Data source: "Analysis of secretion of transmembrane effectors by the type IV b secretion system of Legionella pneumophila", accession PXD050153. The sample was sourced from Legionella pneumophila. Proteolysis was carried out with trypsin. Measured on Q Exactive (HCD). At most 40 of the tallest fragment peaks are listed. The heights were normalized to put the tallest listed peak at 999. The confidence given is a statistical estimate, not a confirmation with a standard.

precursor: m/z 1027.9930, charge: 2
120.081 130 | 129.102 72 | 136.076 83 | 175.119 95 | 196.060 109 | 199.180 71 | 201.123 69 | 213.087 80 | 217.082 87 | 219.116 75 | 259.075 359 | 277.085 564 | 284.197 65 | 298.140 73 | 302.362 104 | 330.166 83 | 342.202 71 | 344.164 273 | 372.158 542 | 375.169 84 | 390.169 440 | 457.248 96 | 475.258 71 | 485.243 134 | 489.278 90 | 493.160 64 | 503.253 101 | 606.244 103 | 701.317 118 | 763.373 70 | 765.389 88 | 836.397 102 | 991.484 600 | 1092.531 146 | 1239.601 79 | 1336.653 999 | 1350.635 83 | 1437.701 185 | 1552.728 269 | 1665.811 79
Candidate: EM(+15.99)IIDTPFTPEFEQSVR 0.99
Mods: oxidation on M2
Formula: C91H139N21O31S
Precursor mass error: +2.3 ppm
Explained intensity: 77%
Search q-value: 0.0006
Protein match: Phosphoenolpyruvate synthase (ppsA, A0A4T1E0E5)
Location: 90-106
Species: Legionella pneumophila
Measured neutral mass: 2053.971 Da
Assigned peaks: 120.081 immonium F | 175.119 y(1) | 213.087 b(2)-CH4SO | 217.082 int(DT) | 259.075 b(2)-H2O | 277.085 b(2) | 330.166 int(IDT) | 342.202 int(IID) | 372.158 b(3)-H2O | 390.169 b(3) | 475.258 a(4) | 485.243 b(4)-H2O | 489.278 y(4) | 503.253 b(4) | 701.317 b(6)-H2O | 765.389 y(6) | 991.484 y(8) | 1092.531 y(9) | 1239.601 y(10) | 1336.653 y(11) | 1437.701 y(12) | 1552.728 y(13) | 1665.811 y(14)